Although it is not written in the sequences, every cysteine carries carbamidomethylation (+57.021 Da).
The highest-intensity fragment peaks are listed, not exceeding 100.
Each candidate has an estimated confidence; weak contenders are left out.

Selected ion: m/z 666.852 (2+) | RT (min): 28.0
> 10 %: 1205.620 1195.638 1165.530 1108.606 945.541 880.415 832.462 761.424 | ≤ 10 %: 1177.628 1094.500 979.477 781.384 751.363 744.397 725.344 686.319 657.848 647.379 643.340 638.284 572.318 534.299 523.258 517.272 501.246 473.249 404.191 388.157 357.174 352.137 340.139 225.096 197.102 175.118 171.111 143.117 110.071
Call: HSYLANLPYVR (99%)
Modifications: none | Share of listed intensity explained: 78% | Bond coverage: 8 of 10 | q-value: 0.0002 | Source protein: Uncharacterized protein (PPAR00522_LOCUS2687, A0A7S0YAU0)
Fragment assignments:
175.118 y1 +R
534.299 y4 +PYV
647.379 y5 +L
761.424 y6 +N
832.462 y7 +A
945.541 y8 +L
1108.606 y9 +Y
1195.638 y10 +S
225.096 b2 +HS
388.157 b3 +Y
501.246 b4 +L
686.319 b6 +AN
517.272 y4-17
744.397 y6-17
1177.628 y10-18
197.102 a2
473.249 a4
657.848 parent-18^2
110.071 imm. H

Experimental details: The specimen is from Polytomella sp. SAG 198.80. Proteolytic enzyme: trypsin. The instrument used was Q Exactive HF.